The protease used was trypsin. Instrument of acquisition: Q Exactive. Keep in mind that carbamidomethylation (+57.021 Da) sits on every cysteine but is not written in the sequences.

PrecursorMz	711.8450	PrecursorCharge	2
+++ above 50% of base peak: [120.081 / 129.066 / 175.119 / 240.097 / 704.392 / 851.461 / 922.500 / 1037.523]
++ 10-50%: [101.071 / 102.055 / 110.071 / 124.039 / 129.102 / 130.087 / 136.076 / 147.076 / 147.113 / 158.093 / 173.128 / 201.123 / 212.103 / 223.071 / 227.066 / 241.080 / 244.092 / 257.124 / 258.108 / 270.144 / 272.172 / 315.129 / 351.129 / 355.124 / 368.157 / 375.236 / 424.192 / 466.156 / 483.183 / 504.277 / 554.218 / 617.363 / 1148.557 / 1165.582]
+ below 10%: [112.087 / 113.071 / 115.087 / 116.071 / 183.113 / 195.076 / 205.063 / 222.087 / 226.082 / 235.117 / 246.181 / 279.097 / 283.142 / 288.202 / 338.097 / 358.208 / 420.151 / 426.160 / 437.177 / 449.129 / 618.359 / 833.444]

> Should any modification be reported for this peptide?
No, none.

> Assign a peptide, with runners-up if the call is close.
1. EQQDAFSLESLR, probability 99%

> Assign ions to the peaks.
y1 +R (175.119), y2 +L (288.202), y3 +S (375.236), y4 +E (504.277), y5 +L (617.363), y6 +S (704.392), y7 +F (851.461), y8 +A (922.500), y9 +D (1037.523), y10 +Q (1165.582), b2 +EQ (258.108), y1-NH3 (158.093), y3-NH3 (358.208), y7-H2O (833.444), y10-NH3 (1148.557), b2-H2O (240.097), b2-NH3 (241.080), b3-H2O (368.157), b4-H2O (483.183), b5-H2O (554.218), a1 (102.055), int(SL-CO) (173.128), int(SL-H2O) (183.113), int(SL) (201.123), int(QD) (244.092), int(QQ) (257.124), int(QDA) (315.129), immonium Q (101.071), immonium R-NH3 (112.087), immonium F (120.081)

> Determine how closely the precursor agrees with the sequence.
The calculated m/z equals 711.8466; accordingly, the error equals -2.3 ppm.

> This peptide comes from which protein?
Acetyl-CoA C-acyltransferase (L490_4778, A0ABR4RIR6), residues 175 to 186.

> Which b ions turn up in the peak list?
b2.